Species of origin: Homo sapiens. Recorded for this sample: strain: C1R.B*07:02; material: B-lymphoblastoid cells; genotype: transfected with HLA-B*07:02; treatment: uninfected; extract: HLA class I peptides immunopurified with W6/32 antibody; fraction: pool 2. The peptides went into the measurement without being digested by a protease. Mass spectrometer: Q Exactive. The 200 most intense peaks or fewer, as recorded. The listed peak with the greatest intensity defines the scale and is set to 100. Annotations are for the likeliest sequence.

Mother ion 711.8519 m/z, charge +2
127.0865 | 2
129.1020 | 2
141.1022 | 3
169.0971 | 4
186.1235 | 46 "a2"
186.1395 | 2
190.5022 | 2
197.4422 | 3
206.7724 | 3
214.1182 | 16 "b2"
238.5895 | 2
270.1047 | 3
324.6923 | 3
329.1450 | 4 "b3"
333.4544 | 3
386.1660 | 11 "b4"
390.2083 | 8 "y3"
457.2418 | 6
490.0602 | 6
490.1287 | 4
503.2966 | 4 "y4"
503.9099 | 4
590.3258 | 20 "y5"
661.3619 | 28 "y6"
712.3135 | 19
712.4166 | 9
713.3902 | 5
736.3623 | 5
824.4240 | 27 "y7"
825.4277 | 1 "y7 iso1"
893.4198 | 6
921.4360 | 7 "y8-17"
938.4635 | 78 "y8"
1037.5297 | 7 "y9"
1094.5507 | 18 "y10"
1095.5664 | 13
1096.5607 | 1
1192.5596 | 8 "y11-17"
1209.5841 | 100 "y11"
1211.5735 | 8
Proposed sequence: NVDGVNYASITRN [confident]
Mods: none
Mass error: -0.5 ppm
Intensity explained: 76%
From protein: Cathepsin Z (CTSZ, Q9UBR2)
Protein's organism: Homo sapiens